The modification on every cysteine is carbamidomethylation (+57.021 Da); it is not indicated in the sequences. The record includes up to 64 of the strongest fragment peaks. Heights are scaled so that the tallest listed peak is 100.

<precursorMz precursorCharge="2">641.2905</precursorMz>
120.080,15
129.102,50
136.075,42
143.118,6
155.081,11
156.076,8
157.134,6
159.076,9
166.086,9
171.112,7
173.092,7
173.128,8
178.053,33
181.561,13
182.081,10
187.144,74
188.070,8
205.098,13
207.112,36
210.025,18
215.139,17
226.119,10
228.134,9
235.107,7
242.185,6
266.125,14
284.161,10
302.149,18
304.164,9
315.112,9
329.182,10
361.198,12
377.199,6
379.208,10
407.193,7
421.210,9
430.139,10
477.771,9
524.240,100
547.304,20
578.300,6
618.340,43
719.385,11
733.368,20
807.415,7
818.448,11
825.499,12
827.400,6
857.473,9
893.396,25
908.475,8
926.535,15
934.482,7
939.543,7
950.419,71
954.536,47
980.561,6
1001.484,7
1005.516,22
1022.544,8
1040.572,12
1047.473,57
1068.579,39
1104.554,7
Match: AYPGCDAGIRAM
Match confidence: near certain, 99%
PTMs: only the fixed ones
Formula: C53H84N16O17S2
Monoisotopic mass: 1280.5642 Da
Error: +1.8 ppm
Share of listed intensity explained: 39%
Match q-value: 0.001
Source protein: Lipopolysaccharide-responsive and beige-like anchor protein (LRBA, P50851)
Cleavage: one end was not made by the enzyme
Ion assignments: immonium Y (136.075), a2 (207.112), b2 (235.107), a3 (304.164), int PGC (315.112), y3 (377.199), int PGCD (430.139), y10^2 (524.240), y5 (547.304), y6 (618.340), y7 (733.368), y8 (893.396), y9 (950.419), y10 (1047.473)

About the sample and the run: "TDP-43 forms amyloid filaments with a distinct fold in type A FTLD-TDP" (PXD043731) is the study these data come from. The sample under study is from Homo sapiens. The protein sample was treated with chymotrypsin for digestion. Spectra were acquired by HCD fragmentation; the instrument was Orbitrap Eclipse.